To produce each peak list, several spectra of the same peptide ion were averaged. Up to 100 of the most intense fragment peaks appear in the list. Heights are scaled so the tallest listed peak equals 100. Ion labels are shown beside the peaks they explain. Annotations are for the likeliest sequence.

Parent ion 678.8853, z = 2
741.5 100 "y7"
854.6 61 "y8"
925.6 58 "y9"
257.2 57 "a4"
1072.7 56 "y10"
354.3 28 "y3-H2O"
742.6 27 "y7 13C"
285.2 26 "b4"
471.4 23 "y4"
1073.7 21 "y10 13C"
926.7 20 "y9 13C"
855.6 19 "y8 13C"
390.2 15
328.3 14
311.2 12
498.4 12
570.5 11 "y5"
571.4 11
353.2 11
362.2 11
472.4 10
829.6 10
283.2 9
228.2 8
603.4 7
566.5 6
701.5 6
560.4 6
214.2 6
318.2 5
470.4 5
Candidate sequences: {"GGGIFAIGNVVQPK": "probable, 90%"}
Mods: none
Formula: C62H101N17O17
Explained intensity: 76%
Backbone bonds with an ion: 6 of 13

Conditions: Origin (species): Zea mays. MS/MS fragmentation: HCD. Fragments were measured at unit resolution, so match them within 0.5 m/z.